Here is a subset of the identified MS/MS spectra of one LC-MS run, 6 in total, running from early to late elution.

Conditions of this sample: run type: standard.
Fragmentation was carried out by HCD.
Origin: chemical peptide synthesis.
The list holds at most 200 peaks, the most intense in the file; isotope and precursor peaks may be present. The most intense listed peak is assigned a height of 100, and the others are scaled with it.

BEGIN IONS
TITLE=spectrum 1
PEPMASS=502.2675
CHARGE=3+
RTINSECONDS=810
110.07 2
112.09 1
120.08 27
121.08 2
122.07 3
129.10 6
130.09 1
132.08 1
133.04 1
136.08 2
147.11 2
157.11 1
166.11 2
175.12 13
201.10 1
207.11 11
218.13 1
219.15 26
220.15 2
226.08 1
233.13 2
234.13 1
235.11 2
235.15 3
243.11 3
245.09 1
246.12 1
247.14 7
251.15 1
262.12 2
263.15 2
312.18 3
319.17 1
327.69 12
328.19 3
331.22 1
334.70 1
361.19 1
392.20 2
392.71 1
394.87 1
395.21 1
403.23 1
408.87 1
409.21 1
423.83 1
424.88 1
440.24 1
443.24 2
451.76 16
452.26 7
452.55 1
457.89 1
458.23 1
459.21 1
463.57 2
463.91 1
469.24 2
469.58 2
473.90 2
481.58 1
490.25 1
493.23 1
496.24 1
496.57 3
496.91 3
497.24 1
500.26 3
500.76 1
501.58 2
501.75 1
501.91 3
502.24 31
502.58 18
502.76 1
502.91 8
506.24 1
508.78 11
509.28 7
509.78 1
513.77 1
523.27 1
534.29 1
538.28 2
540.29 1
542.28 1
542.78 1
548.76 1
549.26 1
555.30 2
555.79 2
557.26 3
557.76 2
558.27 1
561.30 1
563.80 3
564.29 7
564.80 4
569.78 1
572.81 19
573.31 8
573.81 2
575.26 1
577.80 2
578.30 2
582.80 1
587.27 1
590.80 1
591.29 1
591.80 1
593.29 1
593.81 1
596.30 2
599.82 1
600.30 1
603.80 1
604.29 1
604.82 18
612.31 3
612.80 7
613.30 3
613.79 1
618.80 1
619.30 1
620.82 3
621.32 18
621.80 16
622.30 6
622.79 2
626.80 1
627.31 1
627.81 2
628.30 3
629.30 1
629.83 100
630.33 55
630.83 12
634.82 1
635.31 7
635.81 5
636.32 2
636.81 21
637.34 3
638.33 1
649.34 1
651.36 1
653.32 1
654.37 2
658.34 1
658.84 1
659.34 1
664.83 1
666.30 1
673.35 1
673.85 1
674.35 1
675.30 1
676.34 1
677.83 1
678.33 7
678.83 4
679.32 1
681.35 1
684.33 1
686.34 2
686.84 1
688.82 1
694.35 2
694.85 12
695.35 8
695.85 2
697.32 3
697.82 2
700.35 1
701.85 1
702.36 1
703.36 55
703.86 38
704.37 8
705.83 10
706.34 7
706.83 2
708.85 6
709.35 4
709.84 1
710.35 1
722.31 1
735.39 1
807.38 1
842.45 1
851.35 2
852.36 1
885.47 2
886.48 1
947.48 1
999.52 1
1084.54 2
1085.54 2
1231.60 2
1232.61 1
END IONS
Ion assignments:
175.12 → y1 +R
312.18 → y2 +H
334.70 → y5^2 +LSR
403.23 → y6^2 +H
451.76 → y7^2 +P
508.78 → y8^2 +N
572.81 → y9^2 +Q
629.83 → y10^2 +N
703.36 → y11^2 +F
469.24 → y11^3
247.14 → b2 +VF
361.19 → b3 +N
157.11 → y1-H2O
538.28 → y4-NH3
651.36 → y5-NH3
885.47 → y7-NH3
443.24 → y7-NH3^2
999.52 → y8-NH3
500.26 → y8-NH3^2
563.80 → y9-H2O^2
564.29 → y9-NH3^2
620.82 → y10-H2O^2
621.32 → y10-NH3^2
694.35 → y11-H2O^2
694.85 → y11-NH3^2
219.15 → a2
234.13 → internal-FN-CO
243.11 → internal-NQ
251.15 → internal-HL
262.12 → internal-FN
110.07 → imm H
112.09 → imm R-NH3
120.08 → imm F
121.08 → imm F 13C
220.15 → a2 13C
452.26 → y7^2 13C
469.58 → y11^3 13C
509.28 → y8^2 13C
509.78 → y8^2 13C2
564.80 → y9-NH3^2 13C
573.31 → y9^2 13C
573.81 → y9^2 13C2
630.33 → y10^2 13C
630.83 → y10^2 13C2
695.35 → y11-NH3^2 13C
695.85 → y11-NH3^2 13C2
703.86 → y11^2 13C
704.37 → y11^2 13C2
886.48 → y7-NH3 13C
Sequence: VFNQNPHLSRHR
Assignment confidence: firm
Formula: C65H101N25O17
Precursor mass error: -0.0 ppm
Share of listed intensity explained: 57%

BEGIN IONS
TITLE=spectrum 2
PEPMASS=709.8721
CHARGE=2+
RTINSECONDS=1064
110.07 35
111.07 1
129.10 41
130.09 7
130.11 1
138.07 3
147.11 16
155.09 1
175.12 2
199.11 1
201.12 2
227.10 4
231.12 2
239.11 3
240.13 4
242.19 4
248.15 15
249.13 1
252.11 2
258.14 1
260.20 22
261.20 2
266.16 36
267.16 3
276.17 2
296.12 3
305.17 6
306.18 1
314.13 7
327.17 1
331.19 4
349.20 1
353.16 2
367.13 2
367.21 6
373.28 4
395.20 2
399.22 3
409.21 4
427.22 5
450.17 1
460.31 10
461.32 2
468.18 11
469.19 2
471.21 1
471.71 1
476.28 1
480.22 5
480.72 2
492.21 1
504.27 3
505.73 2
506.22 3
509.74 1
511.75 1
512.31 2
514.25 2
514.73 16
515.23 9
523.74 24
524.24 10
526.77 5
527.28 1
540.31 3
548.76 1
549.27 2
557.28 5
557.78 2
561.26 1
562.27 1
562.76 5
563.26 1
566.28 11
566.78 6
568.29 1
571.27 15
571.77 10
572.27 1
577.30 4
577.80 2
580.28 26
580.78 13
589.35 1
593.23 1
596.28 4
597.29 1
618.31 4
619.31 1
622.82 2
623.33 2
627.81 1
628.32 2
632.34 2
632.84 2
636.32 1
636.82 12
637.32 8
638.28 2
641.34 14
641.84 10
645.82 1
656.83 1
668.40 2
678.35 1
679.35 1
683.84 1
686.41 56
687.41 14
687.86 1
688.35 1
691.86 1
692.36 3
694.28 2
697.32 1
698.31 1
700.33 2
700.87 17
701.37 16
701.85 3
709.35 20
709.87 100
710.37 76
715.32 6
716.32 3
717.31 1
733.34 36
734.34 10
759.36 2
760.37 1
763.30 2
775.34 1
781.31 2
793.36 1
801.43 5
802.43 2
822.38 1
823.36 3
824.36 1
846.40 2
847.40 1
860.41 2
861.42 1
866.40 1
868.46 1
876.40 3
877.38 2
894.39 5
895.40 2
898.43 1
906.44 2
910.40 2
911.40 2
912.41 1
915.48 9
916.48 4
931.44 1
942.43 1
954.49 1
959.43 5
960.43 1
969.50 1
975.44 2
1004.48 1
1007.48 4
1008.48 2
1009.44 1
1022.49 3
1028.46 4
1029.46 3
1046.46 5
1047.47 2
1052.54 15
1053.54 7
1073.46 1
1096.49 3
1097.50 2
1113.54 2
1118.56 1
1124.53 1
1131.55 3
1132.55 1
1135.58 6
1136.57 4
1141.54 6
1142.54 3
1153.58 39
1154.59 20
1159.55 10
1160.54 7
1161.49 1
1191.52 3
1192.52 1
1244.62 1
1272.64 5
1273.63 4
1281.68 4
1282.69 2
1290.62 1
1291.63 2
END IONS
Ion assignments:
147.11 → y1 +K
260.20 → y2 +L
373.28 → y3 +I
460.31 → y4 +S
589.35 → y5 +E
686.41 → y6 +P
915.48 → y8 +ND
1052.54 → y9 +H
526.77 → y9^2
1153.58 → y10 +T
577.30 → y10^2
1281.68 → y11 +K
641.34 → y11^2
266.16 → b2 +HK
367.21 → b3 +T
504.27 → b4 +H
618.31 → b5 +N
733.34 → b6 +D
959.43 → b8 +PE
480.22 → b8^2
1046.46 → b9 +S
523.74 → b9^2
1159.55 → b10 +I
580.28 → b10^2
1272.64 → b11 +L
636.82 → b11^2
129.10 → y1-H2O
130.09 → y1-NH3
242.19 → y2-H2O
668.40 → y6-H2O
1135.58 → y10-H2O
568.29 → y10-H2O^2
632.34 → y11-H2O^2
248.15 → b2-H2O
249.13 → b2-NH3
349.20 → b3-H2O
715.32 → b6-H2O
716.32 → b6-NH3
471.21 → b8-H2O^2
471.71 → b8-NH3^2
1028.46 → b9-H2O
514.73 → b9-H2O^2
1141.54 → b10-H2O
571.27 → b10-H2O^2
627.81 → b11-H2O^2
476.28 → a4
931.44 → a8
1131.55 → a10
700.87 → parent-H2O^2
709.87 → parent^2
199.11 → internal-PE-CO
201.12 → internal-SI
227.10 → internal-PE
239.11 → internal-TH
252.11 → internal-HN
296.12 → internal-PES-H2O
314.13 → internal-PES
353.16 → internal-THN
427.22 → internal-PESI
468.18 → internal-THND
110.07 → imm H
111.07 → imm H 13C
130.11 → y1-H2O 13C
261.20 → y2 13C
267.16 → b2 13C
461.32 → y4 13C
469.19 → internal-THND 13C
480.72 → b8^2 13C
515.23 → b9-H2O^2 13C
524.24 → b9^2 13C
527.28 → y9^2 13C
571.77 → b10-H2O^2 13C
577.80 → y10^2 13C
580.78 → b10^2 13C
619.31 → b5 13C
632.84 → y11-H2O^2 13C
637.32 → b11^2 13C
641.84 → y11^2 13C
687.41 → y6 13C
701.37 → parent-H2O^2 13C
710.37 → parent^2 13C
734.34 → b6 13C
916.48 → y8 13C
960.43 → b8 13C
1029.46 → b9-H2O 13C
1047.47 → b9 13C
1053.54 → y9 13C
1132.55 → a10 13C
1136.57 → y10-H2O 13C
1142.54 → b10-H2O 13C
1154.59 → y10 13C
1282.69 → y11 13C
Sequence: HKTHNDPESILK
Assignment confidence: firm
Formula: C61H99N19O20
Precursor mass error: -1.2 ppm
Share of listed intensity explained: 80%

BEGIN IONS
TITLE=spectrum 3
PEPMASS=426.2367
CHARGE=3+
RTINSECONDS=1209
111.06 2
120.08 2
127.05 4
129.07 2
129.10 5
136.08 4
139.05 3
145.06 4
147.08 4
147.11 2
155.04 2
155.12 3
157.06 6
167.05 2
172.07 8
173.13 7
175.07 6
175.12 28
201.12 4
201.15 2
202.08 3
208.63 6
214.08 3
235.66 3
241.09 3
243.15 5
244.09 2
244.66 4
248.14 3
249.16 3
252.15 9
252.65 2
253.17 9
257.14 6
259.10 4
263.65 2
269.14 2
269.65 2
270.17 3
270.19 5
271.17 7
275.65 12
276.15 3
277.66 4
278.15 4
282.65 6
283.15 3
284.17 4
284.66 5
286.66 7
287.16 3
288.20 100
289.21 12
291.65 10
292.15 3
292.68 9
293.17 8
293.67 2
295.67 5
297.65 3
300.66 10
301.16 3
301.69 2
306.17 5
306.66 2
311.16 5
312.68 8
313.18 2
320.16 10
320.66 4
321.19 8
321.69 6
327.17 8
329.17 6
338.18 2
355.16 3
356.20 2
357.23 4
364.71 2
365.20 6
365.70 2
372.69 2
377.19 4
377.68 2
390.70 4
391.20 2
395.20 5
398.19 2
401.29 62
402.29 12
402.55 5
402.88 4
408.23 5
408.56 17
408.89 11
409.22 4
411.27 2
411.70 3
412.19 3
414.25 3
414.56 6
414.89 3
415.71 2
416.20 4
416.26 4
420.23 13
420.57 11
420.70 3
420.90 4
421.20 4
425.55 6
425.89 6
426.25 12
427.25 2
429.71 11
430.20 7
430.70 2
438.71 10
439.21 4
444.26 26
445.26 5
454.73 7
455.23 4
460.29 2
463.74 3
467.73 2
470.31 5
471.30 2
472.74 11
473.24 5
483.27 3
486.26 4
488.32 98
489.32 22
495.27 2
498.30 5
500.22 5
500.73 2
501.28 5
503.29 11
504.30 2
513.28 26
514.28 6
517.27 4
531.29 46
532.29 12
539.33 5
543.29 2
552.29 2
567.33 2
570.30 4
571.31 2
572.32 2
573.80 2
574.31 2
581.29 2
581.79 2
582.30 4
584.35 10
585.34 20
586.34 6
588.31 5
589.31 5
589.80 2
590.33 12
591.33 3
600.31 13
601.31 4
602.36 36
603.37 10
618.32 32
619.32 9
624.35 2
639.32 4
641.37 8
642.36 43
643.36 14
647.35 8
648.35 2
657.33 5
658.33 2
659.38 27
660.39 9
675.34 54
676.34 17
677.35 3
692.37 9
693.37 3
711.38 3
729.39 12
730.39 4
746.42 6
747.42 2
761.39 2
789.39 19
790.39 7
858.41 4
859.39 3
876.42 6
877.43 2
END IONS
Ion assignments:
175.12 → y1 +R
288.20 → y2 +L
401.29 → y3 +L
201.15 → y3^2
488.32 → y4 +S
244.66 → y4^2
602.36 → y5 +N
301.69 → y5^2
659.38 → y6 +G
746.42 → y7 +S
270.19 → b2 +LR
357.23 → b3 +S
444.26 → b4 +S
531.29 → b5 +S
618.32 → b6 +S
675.34 → b7 +G
338.18 → b7^2
789.39 → b8 +N
395.20 → b8^2
876.42 → b9 +S
438.71 → b9^2
271.17 → y2-NH3
470.31 → y4-H2O
235.66 → y4-H2O^2
584.35 → y5-H2O
585.34 → y5-NH3
292.68 → y5-H2O^2
293.17 → y5-NH3^2
641.37 → y6-H2O
642.36 → y6-NH3
321.19 → y6-H2O^2
321.69 → y6-NH3^2
729.39 → y7-NH3
364.71 → y7-H2O^2
365.20 → y7-NH3^2
573.80 → y11-NH3^2
253.17 → b2-NH3
513.28 → b5-H2O
257.14 → b5-H2O^2
600.31 → b6-H2O
300.66 → b6-H2O^2
657.33 → b7-H2O
329.17 → b7-H2O^2
858.41 → b9-H2O
859.39 → b9-NH3
429.71 → b9-H2O^2
430.20 → b9-NH3^2
543.29 → b11-NH3^2
416.26 → a4
503.29 → a5
590.33 → a6
647.35 → a7
761.39 → a8
420.23 → parent-H2O^3
127.05 → internal-SG-H2O
145.06 → internal-SG
147.08 → internal-SS-CO
157.06 → internal-SS-H2O
172.07 → internal-GN
173.13 → internal-SL-CO
175.07 → internal-SS
201.12 → internal-SL
202.08 → internal-NS
241.09 → internal-SGN-H2O
259.10 → internal-SGN
289.21 → y2 13C
293.67 → y5-NH3^2 13C
301.16 → b6-H2O^2 13C
365.70 → y7-NH3^2 13C
402.29 → y3 13C
420.57 → parent-H2O^3 13C
420.90 → parent-H2O^3 13C2
430.70 → b9-NH3^2 13C
439.21 → b9^2 13C
445.26 → b4 13C
489.32 → y4 13C
504.30 → a5 13C
514.28 → b5-H2O 13C
532.29 → b5 13C
586.34 → y5-NH3 13C
591.33 → a6 13C
601.31 → b6-H2O 13C
603.37 → y5 13C
619.32 → b6 13C
643.36 → y6-NH3 13C
648.35 → a7 13C
660.39 → y6 13C
676.34 → b7 13C
677.35 → b7 13C2
730.39 → y7-NH3 13C
747.42 → y7 13C
790.39 → b8 13C
877.43 → b9 13C
Sequence: LRSSSSGNSLLR
Assignment confidence: firm
Formula: C51H93N19O19
Precursor mass error: -1.0 ppm
Share of listed intensity explained: 72%

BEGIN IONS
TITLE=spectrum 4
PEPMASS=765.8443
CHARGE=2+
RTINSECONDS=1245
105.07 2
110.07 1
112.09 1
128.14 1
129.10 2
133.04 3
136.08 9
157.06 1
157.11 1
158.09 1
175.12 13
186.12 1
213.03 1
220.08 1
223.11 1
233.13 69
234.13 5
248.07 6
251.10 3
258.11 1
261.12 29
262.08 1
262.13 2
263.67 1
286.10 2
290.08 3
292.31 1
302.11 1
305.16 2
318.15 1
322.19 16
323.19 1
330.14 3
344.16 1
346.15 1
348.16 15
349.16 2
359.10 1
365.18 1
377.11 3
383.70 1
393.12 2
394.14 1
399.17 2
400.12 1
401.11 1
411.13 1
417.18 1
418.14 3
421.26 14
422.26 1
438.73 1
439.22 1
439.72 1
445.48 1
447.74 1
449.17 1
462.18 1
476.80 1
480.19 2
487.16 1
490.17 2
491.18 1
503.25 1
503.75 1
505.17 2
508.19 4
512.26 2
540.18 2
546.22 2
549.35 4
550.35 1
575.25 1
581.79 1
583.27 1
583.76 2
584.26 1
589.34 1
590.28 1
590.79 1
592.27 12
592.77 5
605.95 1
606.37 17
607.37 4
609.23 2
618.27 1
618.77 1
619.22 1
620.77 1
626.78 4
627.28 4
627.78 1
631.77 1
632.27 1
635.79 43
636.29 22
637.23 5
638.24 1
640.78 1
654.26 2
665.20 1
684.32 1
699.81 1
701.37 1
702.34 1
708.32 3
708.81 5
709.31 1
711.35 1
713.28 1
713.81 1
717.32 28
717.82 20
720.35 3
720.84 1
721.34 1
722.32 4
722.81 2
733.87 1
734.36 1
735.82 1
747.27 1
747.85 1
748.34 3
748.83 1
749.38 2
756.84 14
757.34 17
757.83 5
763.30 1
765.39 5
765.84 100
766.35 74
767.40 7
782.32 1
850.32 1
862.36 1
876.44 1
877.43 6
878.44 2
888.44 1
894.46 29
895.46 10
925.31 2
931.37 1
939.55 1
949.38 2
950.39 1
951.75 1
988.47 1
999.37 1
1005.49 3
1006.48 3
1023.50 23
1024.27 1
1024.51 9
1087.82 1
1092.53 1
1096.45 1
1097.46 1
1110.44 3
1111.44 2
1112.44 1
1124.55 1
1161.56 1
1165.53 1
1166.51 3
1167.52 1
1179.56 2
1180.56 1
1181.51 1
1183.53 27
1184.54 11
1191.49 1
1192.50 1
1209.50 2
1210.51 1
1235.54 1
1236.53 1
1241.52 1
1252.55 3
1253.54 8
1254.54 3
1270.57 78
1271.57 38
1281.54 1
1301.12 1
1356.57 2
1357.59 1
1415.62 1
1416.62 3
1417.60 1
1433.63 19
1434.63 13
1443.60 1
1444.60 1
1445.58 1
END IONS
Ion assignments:
175.12 → y1 +R
322.19 → y2 +F
421.26 → y3 +V
549.35 → y4 +K
606.37 → y5 +G
383.70 → y6^2 +C[Carbamidomethyl]
894.46 → y7 +Q
447.74 → y7^2
1023.50 → y8 +E
512.26 → y8^2
1183.53 → y9 +C[Carbamidomethyl]
592.27 → y9^2
1270.57 → y10 +S
635.79 → y10^2
1433.63 → y11 +Y
717.32 → y11^2
261.12 → b2 +PY
348.16 → b3 +S
508.19 → b4 +C[Carbamidomethyl]
637.23 → b5 +E
925.31 → b7 +QC[Carbamidomethyl]
1110.44 → b9 +GK
1209.50 → b10 +V
1356.57 → b11 +F
157.11 → y1-H2O
158.09 → y1-NH3
305.16 → y2-NH3
589.34 → y5-NH3
749.38 → y6-NH3
877.43 → y7-NH3
439.22 → y7-NH3^2
1005.49 → y8-H2O
1006.48 → y8-NH3
503.25 → y8-H2O^2
1165.53 → y9-H2O
1166.51 → y9-NH3
583.76 → y9-NH3^2
1252.55 → y10-H2O
1253.54 → y10-NH3
626.78 → y10-H2O^2
627.28 → y10-NH3^2
1415.62 → y11-H2O
708.32 → y11-H2O^2
708.81 → y11-NH3^2
330.14 → b3-H2O
490.17 → b4-H2O
619.22 → b5-H2O
747.27 → b6-H2O
1191.49 → b10-H2O
233.13 → a2
480.19 → a4
609.23 → a5
1181.51 → a10
756.84 → parent-H2O^2
765.84 → parent^2
186.12 → internal-GK
220.08 → internal-SC[Carbamidomethyl]-CO
223.11 → internal-YS-CO
248.07 → internal-SC[Carbamidomethyl]
251.10 → internal-YS
262.08 → internal-C[Carbamidomethyl]E-CO
290.08 → internal-C[Carbamidomethyl]E
346.15 → internal-C[Carbamidomethyl]GK
359.10 → internal-SC[Carbamidomethyl]E-H2O
377.11 → internal-SC[Carbamidomethyl]E
393.12 → internal-YSC[Carbamidomethyl]-H2O
411.13 → internal-YSC[Carbamidomethyl]
418.14 → internal-C[Carbamidomethyl]EQ
505.17 → internal-SC[Carbamidomethyl]EQ
540.18 → internal-YSC[Carbamidomethyl]E
112.09 → imm R-NH3
133.04 → imm C(cam)
136.08 → imm Y
234.13 → a2 13C
262.13 → b2 13C
323.19 → y2 13C
349.16 → b3 13C
422.26 → y3 13C
491.18 → b4-H2O 13C
550.35 → y4 13C
584.26 → y9-NH3^2 13C
592.77 → y9^2 13C
607.37 → y5 13C
627.78 → y10-NH3^2 13C
636.29 → y10^2 13C
638.24 → b5 13C
709.31 → y11-NH3^2 13C
717.82 → y11^2 13C
757.34 → parent-H2O^2 13C
766.35 → parent^2 13C
878.44 → y7-NH3 13C
895.46 → y7 13C
1024.51 → y8 13C
1111.44 → b9 13C
1112.44 → b9 13C2
1167.52 → y9-NH3 13C
1184.54 → y9 13C
1192.50 → b10-H2O 13C
1254.54 → y10-NH3 13C
1271.57 → y10 13C
1434.63 → y11 13C
Sequence: PYSC[Carbamidomethyl]EQC[Carbamidomethyl]GKVFR
Assignment confidence: firm
Formula: C65H99N19O20S2
Precursor mass error: -1.0 ppm
Share of listed intensity explained: 89%

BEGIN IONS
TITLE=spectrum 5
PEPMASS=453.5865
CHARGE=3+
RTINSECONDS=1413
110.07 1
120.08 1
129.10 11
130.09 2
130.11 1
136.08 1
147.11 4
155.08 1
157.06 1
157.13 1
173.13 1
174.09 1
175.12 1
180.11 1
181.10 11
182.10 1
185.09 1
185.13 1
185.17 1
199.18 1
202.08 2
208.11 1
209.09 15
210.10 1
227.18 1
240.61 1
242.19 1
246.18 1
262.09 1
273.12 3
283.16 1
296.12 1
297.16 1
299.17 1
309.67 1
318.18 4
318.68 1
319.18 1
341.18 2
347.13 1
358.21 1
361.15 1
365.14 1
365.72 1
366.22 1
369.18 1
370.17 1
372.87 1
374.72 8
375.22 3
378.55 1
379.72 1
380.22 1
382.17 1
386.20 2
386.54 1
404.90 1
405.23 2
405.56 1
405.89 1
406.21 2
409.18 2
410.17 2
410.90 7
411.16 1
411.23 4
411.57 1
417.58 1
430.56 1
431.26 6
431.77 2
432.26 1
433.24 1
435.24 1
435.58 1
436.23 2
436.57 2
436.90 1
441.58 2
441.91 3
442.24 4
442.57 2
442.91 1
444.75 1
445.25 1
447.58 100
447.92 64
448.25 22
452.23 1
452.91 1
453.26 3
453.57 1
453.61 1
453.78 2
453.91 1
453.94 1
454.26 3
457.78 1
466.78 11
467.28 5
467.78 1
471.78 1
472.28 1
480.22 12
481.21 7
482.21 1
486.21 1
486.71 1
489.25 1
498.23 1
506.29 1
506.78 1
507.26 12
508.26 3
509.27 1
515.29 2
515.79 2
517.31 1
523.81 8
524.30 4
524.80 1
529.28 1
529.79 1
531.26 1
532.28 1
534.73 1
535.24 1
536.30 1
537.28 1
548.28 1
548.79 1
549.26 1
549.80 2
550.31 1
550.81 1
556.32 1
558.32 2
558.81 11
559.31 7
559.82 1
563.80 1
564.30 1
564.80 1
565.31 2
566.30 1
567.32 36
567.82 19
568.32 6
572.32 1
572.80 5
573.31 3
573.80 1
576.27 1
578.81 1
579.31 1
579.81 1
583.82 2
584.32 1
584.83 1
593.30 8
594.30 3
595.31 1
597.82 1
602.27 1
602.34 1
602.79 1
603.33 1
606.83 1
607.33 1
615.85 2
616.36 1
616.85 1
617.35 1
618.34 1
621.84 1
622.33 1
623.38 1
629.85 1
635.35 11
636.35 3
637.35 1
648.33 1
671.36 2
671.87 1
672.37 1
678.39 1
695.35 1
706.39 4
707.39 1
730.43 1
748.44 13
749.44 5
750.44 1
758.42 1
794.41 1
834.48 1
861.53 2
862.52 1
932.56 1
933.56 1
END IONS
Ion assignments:
147.11 → y1 +K
246.18 → y2 +V
406.21 → y3 +C[Carbamidomethyl]
507.26 → y4 +T
635.35 → y5 +K
318.18 → y5^2
748.44 → y6 +L
374.72 → y6^2
861.53 → y7 +I
431.26 → y7^2
932.56 → y8 +A
466.78 → y8^2
523.81 → y9^2 +N
567.32 → y10^2 +S
378.55 → y10^3
615.85 → y11^2 +P
410.90 → y11^3
498.23 → b5
606.83 → b11^2
129.10 → y1-H2O
130.09 → y1-NH3
489.25 → y4-H2O
617.35 → y5-H2O
309.67 → y5-NH3^2
730.43 → y6-H2O
365.72 → y6-H2O^2
457.78 → y8-H2O^2
515.29 → y9-NH3^2
558.32 → y10-H2O^2
558.81 → y10-NH3^2
607.33 → y11-NH3^2
208.11 → b2-H2O
209.09 → b2-NH3
296.12 → b3-NH3
409.18 → b4-H2O
410.17 → b4-NH3
480.22 → b5-H2O
481.21 → b5-NH3
593.30 → b6-H2O
706.39 → b7-H2O
834.48 → b8-H2O
548.28 → b10-H2O^2
597.82 → b11-H2O^2
447.58 → parent-H2O^3
157.13 → internal-AI-CO
174.09 → internal-SN-CO
185.09 → internal-PS
185.13 → internal-AI
199.18 → internal-IL-CO
202.08 → internal-SN
227.18 → internal-IL
242.19 → internal-LK
262.09 → internal-TC[Carbamidomethyl]
273.12 → internal-SNA
299.17 → internal-NAI
361.15 → internal-TC[Carbamidomethyl]V
370.17 → internal-PSNA
386.20 → internal-SNAI
130.11 → y1-H2O 13C
210.10 → b2-NH3 13C
318.68 → y5^2 13C
366.22 → y6-H2O^2 13C
375.22 → y6^2 13C
411.23 → y11^3 13C
411.57 → y11^3 13C2
431.77 → y7^2 13C
447.92 → parent-H2O^3 13C
448.25 → parent-H2O^3 13C2
467.28 → y8^2 13C
467.78 → y8^2 13C2
508.26 → y4 13C
509.27 → y4 13C2
515.79 → y9-NH3^2 13C
524.30 → y9^2 13C
524.80 → y9^2 13C2
548.79 → b10-H2O^2 13C
559.31 → y10-NH3^2 13C
559.82 → y10-NH3^2 13C2
567.82 → y10^2 13C
568.32 → y10^2 13C2
594.30 → b6-H2O 13C
595.31 → b6-H2O 13C2
636.35 → y5 13C
707.39 → b7-H2O 13C
749.44 → y6 13C
750.44 → y6 13C2
862.52 → y7 13C
933.56 → y8 13C
Sequence: QPSNAILKTC[Carbamidomethyl]VK
Assignment confidence: firm
Formula: C58H103N17O18S
Precursor mass error: -0.8 ppm
Share of listed intensity explained: 80%

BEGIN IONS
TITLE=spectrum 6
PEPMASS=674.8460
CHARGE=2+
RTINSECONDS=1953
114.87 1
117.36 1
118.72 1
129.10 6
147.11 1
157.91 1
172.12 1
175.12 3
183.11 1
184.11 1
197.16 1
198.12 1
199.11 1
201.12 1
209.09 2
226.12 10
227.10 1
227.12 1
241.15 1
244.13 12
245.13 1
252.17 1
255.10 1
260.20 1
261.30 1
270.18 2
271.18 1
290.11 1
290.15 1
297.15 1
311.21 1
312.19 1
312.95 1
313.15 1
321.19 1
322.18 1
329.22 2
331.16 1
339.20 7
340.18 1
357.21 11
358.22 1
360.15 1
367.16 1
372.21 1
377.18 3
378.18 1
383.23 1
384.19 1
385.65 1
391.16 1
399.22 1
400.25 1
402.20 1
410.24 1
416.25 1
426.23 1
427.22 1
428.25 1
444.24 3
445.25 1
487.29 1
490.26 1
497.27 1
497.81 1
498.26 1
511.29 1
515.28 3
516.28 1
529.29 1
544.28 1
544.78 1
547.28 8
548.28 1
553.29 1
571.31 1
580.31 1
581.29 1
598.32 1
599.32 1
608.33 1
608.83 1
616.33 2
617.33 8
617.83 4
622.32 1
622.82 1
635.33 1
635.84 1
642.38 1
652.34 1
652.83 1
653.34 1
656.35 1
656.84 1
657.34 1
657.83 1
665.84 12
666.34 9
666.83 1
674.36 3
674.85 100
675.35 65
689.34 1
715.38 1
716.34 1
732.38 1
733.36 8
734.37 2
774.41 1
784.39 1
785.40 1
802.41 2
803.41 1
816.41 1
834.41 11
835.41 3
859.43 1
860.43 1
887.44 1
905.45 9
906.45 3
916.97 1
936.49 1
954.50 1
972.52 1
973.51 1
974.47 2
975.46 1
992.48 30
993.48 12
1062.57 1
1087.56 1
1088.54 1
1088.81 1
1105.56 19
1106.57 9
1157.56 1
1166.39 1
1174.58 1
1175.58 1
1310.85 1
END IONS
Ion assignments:
175.12 → y1 +R
290.15 → y2 +D
377.18 → y3 +S
490.26 → y4 +I
547.28 → y5 +G
733.36 → y6 +W
834.41 → y7 +T
905.45 → y8 +A
992.48 → y9 +S
1105.56 → y10 +L
553.29 → y10^2
617.33 → y11^2 +K
244.13 → b2 +DK
357.21 → b3 +L
444.24 → b4 +S
515.28 → b5 +A
616.33 → b6 +T
802.41 → b7 +W
859.43 → b8 +G
972.52 → b9 +I
1174.58 → b11 +SD
360.15 → y3-NH3
716.34 → y6-NH3
816.41 → y7-H2O
887.44 → y8-H2O
974.47 → y9-H2O
1087.56 → y10-H2O
1088.54 → y10-NH3
544.28 → y10-H2O^2
608.33 → y11-H2O^2
226.12 → b2-H2O
227.10 → b2-NH3
339.20 → b3-H2O
340.18 → b3-NH3
426.23 → b4-H2O
427.22 → b4-NH3
497.27 → b5-H2O
598.32 → b6-H2O
784.39 → b7-H2O
954.50 → b9-H2O
329.22 → a3
416.25 → a4
487.29 → a5
774.41 → a7
665.84 → parent-H2O^2
674.85 → parent^2
183.11 → internal-LS-H2O
201.12 → internal-LS
400.25 → internal-KLSA
227.12 → b2-H2O 13C
245.13 → b2 13C
358.22 → b3 13C
378.18 → y3 13C
445.25 → b4 13C
516.28 → b5 13C
544.78 → y10-H2O^2 13C
548.28 → y5 13C
599.32 → b6-H2O 13C
617.83 → y11^2 13C
666.34 → parent-H2O^2 13C
675.35 → parent^2 13C
734.37 → y6 13C
803.41 → b7 13C
835.41 → y7 13C
860.43 → b8 13C
906.45 → y8 13C
973.51 → b9 13C
993.48 → y9 13C
1106.57 → y10 13C
1175.58 → b11 13C
Sequence: DKLSATWGISDR
Assignment confidence: firm
Formula: C58H93N17O20
Precursor mass error: -0.6 ppm
Share of listed intensity explained: 92%